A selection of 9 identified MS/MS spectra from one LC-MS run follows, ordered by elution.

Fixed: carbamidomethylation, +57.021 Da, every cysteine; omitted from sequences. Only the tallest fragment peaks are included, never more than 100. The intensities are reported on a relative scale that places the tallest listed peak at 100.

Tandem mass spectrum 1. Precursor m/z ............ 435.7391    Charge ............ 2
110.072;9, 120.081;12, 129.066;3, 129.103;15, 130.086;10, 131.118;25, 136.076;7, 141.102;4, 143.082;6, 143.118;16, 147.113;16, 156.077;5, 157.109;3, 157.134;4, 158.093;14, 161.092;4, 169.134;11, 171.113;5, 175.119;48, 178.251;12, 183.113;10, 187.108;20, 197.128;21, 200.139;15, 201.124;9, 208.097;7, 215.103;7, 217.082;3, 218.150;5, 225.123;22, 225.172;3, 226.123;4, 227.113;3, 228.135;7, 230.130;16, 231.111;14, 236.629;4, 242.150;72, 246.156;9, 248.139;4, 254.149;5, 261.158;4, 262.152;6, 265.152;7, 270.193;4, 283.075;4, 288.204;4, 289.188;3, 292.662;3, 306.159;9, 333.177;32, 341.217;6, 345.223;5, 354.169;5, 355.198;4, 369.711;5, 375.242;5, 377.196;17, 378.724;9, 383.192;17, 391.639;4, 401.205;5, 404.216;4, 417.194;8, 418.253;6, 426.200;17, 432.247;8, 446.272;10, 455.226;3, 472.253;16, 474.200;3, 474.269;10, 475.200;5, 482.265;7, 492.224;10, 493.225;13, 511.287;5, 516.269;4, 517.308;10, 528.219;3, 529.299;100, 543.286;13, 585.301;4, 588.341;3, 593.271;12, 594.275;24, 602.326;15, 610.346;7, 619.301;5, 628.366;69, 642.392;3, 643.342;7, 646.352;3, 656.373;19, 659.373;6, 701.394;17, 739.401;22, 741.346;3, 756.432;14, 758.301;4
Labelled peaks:
157.109,y1-H2O
158.093,y1-NH3
175.119,y1
187.108,a2
215.103,b2
236.629,y4^2
369.711,y7-NH3^2
455.226,y4-NH3
472.253,y4
543.286,y5
656.373,y6
Match: DVLAPAER (90%)
Chemical formula: C37H63N11O13
Mass error: +3.4 ppm
Intensity explained: 13%
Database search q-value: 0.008
Observed mass: 869.464 Da
Probable co-eluting peptide: LQVPVGEK, charge 2, m/z 435.26; its peaks: y1 147.113, b2 242.150, y3 333.177, b3 341.217, y4 432.247, y5 529.299, y6 628.366

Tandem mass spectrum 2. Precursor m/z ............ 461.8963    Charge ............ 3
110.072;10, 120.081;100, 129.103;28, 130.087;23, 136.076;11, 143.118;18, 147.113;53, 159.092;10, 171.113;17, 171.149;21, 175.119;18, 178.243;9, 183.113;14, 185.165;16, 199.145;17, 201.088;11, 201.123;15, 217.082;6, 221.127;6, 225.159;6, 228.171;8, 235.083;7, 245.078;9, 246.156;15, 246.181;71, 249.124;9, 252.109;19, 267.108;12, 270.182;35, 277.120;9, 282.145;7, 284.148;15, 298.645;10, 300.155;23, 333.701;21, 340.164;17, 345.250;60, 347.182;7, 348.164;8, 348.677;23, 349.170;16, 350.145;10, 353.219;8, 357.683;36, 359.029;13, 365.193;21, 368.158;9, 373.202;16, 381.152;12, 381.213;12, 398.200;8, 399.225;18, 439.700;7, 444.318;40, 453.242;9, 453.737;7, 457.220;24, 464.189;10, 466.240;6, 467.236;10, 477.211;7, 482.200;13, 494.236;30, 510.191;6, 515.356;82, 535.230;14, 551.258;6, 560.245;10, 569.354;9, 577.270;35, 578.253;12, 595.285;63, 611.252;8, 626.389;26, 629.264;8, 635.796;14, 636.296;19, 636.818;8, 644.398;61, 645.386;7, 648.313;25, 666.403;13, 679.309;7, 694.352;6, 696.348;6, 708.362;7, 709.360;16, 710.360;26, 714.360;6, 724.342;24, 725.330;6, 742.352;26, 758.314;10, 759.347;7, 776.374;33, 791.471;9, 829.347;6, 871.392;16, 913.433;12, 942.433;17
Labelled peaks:
110.072,immonium H
175.119,y1
201.123,a2
246.156,y2
457.220,y7^2
535.230,y4
635.796,y10^2
636.296,y10^2+i
648.313,y5
759.347,y6-NH3
776.374,y6
913.433,y7
Match: LDELHQLCEAR (90%)
Chemical formula: C57H94N18O20S
Mass error: +4.2 ppm
Intensity explained: 11%
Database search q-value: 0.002
Observed mass: 1382.667 Da
Probable co-eluting peptide: LNHETFEAVVVK, charge 3, m/z 462.59; its peaks: y1 147.113, y2 246.181, y3 345.250, b3 365.193, y4 444.318, b4 494.236, y5 515.356, b5 595.285, y6 644.398, b6 742.352, y7 791.471, b7 871.392, b8 942.433

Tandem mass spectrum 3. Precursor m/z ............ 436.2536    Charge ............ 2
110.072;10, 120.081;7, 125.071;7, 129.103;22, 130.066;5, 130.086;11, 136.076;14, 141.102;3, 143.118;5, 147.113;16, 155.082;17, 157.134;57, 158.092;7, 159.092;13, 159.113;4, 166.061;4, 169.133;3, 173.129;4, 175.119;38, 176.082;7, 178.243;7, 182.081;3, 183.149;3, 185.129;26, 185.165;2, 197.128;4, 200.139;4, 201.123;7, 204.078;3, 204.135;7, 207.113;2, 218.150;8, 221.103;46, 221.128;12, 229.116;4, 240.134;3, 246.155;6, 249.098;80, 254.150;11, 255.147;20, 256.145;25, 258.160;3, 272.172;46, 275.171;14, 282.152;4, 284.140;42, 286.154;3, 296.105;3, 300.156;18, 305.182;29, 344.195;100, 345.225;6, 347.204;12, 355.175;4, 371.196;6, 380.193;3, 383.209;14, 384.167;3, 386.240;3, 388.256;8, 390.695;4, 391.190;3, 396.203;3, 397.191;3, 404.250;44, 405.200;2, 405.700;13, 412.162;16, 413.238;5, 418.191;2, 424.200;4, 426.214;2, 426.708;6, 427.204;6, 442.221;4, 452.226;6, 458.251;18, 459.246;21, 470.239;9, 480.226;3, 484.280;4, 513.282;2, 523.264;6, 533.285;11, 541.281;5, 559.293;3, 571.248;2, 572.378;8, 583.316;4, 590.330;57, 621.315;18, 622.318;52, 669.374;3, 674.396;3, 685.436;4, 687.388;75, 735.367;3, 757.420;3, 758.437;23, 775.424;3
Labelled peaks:
129.103,y1-H2O
130.086,y1-NH3
147.113,y1
157.134,a2
159.092,immonium W
185.129,b2
200.139,y2-H2O
201.123,y2-NH3
218.150,y2
305.182,y3
344.195,y6^2
355.175,internal APW
383.209,internal PWV
386.240,y4-H2O
404.250,y4
470.239,internal PWVS
541.281,internal PWVSA
590.330,y5
669.374,y6-H2O
687.388,y6
Match: LAPWVSAK (90%)
Chemical formula: C42H66N10O10
Mass error: -4.2 ppm
Intensity explained: 38%
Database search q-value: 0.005
Observed mass: 870.493 Da

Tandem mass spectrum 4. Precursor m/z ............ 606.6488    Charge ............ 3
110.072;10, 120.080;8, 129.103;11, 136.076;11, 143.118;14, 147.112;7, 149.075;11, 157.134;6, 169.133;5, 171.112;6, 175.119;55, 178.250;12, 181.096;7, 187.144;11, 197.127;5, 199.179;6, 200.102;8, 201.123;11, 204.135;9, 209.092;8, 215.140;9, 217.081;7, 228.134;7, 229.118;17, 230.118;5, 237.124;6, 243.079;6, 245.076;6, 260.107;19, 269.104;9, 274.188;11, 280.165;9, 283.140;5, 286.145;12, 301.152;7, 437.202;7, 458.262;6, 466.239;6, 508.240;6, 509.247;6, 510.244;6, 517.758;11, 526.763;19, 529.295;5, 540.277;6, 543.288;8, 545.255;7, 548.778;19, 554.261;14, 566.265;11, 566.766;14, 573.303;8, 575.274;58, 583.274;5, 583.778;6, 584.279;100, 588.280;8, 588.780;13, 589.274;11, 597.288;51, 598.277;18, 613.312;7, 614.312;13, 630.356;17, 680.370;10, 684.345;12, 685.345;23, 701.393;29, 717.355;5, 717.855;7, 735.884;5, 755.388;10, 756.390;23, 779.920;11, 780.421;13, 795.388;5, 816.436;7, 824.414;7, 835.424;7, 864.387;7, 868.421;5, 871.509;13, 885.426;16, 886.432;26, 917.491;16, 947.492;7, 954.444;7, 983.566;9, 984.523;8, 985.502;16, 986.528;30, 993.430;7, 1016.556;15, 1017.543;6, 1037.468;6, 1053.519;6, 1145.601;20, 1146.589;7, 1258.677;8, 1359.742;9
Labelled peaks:
129.103,y1-H2O
147.112,y1
204.135,y2
243.079,b2-NH3
260.107,b2
529.295,y5
573.303,y10^2
680.370,y12^2
685.345,b12-NH3^2
735.884,y13-NH3^2
779.920,y14^2
780.421,y14^2+i
816.436,y7
835.424,y15-NH3^2
917.491,y8
1016.556,y9
1145.601,y10
1258.677,y11
1359.742,y12
Match: MQAQTLEVTMRPEVGK (99%)
Chemical formula: C76H132N22O25S2
Mass error: +3.9 ppm
Intensity explained: 17%
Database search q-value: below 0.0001
Protein's organism: Moorella thermoacetica
Observed mass: 1816.925 Da
Probable co-eluting peptide: EPVEAAFYQR, charge 2, m/z 605.30; its peaks: y1 175.119, y3 466.239, b6 597.288, y4 613.312, y5 684.345, y6 755.388

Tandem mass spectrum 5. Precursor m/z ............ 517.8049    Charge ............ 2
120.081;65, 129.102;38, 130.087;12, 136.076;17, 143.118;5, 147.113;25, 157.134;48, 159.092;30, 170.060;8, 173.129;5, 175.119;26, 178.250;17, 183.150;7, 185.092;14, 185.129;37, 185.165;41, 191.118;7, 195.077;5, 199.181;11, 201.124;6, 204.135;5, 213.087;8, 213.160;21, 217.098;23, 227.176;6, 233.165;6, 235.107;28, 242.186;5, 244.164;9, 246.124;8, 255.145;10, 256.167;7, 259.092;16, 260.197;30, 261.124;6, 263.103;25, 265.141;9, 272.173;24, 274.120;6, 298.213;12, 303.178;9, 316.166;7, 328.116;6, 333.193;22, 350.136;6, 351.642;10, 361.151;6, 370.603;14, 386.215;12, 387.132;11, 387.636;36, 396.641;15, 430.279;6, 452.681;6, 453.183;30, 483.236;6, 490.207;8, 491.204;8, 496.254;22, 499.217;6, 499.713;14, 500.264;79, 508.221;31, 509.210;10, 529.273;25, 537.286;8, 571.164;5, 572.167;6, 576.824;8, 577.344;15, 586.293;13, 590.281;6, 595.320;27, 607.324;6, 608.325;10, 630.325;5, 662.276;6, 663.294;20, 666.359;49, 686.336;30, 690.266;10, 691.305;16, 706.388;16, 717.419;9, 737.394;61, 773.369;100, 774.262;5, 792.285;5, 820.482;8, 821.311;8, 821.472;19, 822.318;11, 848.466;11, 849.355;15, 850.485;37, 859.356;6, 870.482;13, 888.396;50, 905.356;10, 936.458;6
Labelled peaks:
136.076,immonium Y
157.134,a2
175.119,y1
185.129,b2
256.167,internal LAA
298.213,b3
316.166,y3-NH3
333.193,y3
496.254,y4
595.320,y5
666.359,y6
737.394,y7
850.485,y8
Match: ALLAAVYTGR (99%)
Chemical formula: C47H79N13O13
Mass error: +3.1 ppm
Intensity explained: 22%
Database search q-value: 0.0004
Observed mass: 1033.595 Da

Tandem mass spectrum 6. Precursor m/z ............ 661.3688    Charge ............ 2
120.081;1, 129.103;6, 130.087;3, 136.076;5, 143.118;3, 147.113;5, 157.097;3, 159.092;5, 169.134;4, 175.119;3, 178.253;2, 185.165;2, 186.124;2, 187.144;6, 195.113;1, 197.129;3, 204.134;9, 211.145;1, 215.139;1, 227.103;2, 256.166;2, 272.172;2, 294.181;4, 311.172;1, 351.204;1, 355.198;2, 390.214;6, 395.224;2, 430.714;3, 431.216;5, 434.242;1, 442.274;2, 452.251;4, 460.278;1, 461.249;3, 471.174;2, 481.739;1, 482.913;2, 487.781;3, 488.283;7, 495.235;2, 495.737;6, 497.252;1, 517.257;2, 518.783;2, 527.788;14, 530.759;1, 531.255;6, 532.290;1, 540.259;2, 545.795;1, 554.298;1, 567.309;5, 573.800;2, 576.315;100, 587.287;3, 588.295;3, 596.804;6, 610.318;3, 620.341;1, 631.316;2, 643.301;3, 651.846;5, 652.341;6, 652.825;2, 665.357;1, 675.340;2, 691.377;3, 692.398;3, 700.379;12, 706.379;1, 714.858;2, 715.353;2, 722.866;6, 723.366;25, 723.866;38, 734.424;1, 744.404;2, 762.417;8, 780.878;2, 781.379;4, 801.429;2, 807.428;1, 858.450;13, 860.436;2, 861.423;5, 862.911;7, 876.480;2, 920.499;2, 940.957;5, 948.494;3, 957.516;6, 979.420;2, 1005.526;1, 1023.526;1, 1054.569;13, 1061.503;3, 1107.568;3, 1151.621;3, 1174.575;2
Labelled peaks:
129.103,y1-H2O
130.087,y1-NH3
143.118,a2
147.113,y1
157.097,internal VG
159.092,immonium W
169.134,internal PV-CO
186.124,y2-H2O
195.113,internal PP
197.129,internal PV
204.134,y2
211.145,internal IP
294.181,internal PPV
311.172,internal PAAA
351.204,internal PPVG
355.198,internal PVGT
390.214,y3
452.251,internal PPVGT
461.249,y4
497.252,internal PAAAW
518.783,y11-H2O^2
527.788,y11^2
532.290,y5
567.309,y12-H2O^2
576.315,y12^2
700.379,y7
801.429,y8
858.450,y9
957.516,y10
1054.569,y11
1151.621,y12
Match: GIPPVGTPAAAWGK (99%)
Chemical formula: C62H96N16O16
Mass error: +3.0 ppm
Intensity explained: 49%
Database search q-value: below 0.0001
Observed mass: 1320.723 Da

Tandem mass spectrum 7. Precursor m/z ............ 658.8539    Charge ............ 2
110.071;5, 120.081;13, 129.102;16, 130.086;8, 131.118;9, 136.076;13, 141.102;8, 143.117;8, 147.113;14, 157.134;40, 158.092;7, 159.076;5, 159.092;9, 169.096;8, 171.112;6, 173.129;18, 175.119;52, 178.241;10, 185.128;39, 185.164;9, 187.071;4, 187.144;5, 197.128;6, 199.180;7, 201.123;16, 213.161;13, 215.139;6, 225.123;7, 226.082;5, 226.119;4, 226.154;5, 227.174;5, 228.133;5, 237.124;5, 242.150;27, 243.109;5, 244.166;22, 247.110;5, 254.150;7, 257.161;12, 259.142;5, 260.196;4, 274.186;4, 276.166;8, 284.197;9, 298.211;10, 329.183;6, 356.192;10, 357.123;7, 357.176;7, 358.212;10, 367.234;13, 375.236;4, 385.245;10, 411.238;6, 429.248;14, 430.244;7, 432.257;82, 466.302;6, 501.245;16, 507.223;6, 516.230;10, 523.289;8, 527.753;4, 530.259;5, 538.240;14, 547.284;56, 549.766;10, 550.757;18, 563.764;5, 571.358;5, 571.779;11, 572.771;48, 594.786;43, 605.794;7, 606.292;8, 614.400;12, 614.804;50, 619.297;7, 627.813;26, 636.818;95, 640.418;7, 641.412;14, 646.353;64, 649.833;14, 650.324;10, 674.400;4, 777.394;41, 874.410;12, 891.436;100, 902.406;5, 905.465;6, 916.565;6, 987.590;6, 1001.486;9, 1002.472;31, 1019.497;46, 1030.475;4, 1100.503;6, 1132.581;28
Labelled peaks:
157.134,a2
158.092,y1-NH3
173.129,internal VT-CO
175.119,y1
185.128,b2
199.180,internal LL-CO
201.123,internal VT
227.174,internal LL
242.150,internal LQ
243.109,internal QN
259.142,y2-NH3
276.166,y2
298.211,b3
356.192,internal LQN
358.212,y3-NH3
375.236,y3
432.257,y4
501.245,y9-H2O^2
523.289,b5-NH3
530.259,y5-NH3
547.284,y5
646.353,y6
777.394,y7
874.410,y8-NH3
891.436,y8
1001.486,y9-H2O
1002.472,y9-NH3
1019.497,y9
1132.581,y10
Match: ALLQNMVDGVTR (99%)
Chemical formula: C55H97N17O18S
Mass error: +1.1 ppm
Intensity explained: 48%
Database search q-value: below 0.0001
Observed mass: 1315.693 Da

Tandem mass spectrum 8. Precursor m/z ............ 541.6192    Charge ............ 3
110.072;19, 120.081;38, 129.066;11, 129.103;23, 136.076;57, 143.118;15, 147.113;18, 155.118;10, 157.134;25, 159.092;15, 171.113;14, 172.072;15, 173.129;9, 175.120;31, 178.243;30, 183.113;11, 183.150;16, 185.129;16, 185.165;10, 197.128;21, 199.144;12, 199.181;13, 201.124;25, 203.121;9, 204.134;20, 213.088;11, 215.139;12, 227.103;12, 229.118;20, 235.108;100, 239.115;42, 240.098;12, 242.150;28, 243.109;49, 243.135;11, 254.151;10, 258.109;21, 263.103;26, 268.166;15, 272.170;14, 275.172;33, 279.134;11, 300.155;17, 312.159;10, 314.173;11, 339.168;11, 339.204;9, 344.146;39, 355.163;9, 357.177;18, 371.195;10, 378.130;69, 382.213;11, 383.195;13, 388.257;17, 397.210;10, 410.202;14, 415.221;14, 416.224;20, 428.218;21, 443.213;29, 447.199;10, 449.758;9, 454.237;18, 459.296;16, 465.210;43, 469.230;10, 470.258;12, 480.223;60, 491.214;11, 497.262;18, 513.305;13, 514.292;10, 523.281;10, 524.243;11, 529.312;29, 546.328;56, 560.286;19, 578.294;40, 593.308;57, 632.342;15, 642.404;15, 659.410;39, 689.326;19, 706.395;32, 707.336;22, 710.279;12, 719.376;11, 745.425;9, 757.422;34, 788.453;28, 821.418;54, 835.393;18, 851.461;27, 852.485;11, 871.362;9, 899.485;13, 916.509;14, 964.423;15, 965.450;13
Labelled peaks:
110.072,immonium H
129.103,y1-H2O
147.113,y1
204.134,y2
239.115,b2
242.150,internal LAG
275.172,y3
371.195,internal IEQ
388.257,y4
447.199,b4-H2O
449.758,y9-H2O^2
459.296,y5
465.210,b4
469.230,internal PEIE
523.281,y10^2
546.328,y6
560.286,b5-H2O
578.294,b5
659.410,y7
689.326,b6-H2O
707.336,b6
788.453,y8
835.393,b7
899.485,y9-NH3
916.509,y9
Match: HTPEIEQELSALAGK (99%)
Chemical formula: C70H115N19O25
Mass error: +2.8 ppm
Intensity explained: 27%
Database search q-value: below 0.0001
Observed mass: 1621.836 Da

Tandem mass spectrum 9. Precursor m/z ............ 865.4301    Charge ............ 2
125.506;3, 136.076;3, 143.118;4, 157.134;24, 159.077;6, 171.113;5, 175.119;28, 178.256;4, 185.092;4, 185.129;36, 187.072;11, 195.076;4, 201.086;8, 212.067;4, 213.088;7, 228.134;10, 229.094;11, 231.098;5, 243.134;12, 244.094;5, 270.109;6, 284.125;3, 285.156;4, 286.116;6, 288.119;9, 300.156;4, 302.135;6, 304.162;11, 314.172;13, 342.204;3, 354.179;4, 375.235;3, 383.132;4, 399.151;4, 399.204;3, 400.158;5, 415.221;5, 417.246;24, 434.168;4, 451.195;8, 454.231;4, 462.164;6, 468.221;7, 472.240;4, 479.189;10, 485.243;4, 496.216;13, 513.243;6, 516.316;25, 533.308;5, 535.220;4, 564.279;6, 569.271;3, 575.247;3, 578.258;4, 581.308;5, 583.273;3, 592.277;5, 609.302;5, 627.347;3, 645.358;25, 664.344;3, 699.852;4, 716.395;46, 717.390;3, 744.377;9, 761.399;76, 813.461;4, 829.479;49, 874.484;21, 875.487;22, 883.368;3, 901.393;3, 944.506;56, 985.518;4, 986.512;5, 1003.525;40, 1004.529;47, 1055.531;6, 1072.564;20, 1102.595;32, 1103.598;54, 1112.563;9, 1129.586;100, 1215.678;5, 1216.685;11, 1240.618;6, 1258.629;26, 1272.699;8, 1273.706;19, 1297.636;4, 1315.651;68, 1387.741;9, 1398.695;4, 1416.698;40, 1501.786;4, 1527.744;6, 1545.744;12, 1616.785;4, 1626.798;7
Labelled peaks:
157.134,a2
159.077,internal TG
175.119,y1
185.129,b2
187.072,internal GE
201.086,internal AE
213.088,internal ET-H2O
231.098,internal ET
243.134,internal LE
244.094,internal QD
270.109,internal ETG-H2O
284.125,internal AET-H2O
288.119,internal ETG
300.156,internal DLA
302.135,internal AET
304.162,y2
314.172,b3
342.204,internal EVL
415.221,b4
417.246,y3
454.231,b5-H2O
472.240,b5
516.316,y4
583.273,b6-H2O
627.347,y5-H2O
645.358,y5
699.852,y13-H2O^2
716.395,y6
829.479,y7
901.393,b9
944.506,y8
1055.531,y9-NH3
1072.564,y9
1112.563,y10-NH3
1129.586,y10
1240.618,y11-H2O
1258.629,y11
1297.636,y12-H2O
1315.651,y12
1398.695,y13-H2O
1416.698,y13
1527.744,y14-H2O
1545.744,y14
1616.785,y15
Match: LAETGEGQDLAEVLER (90%)
Chemical formula: C72H120N20O29
Mass error: -4.3 ppm
Intensity explained: 57%
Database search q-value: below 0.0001
Observed mass: 1728.846 Da

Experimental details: Biological source: Moorella thermoacetica ATCC 39073. Conditions of this sample: strain: ATCC 39073. Cleaved with trypsin. Instrument: Orbitrap Fusion Lumos; fragmentation: HCD.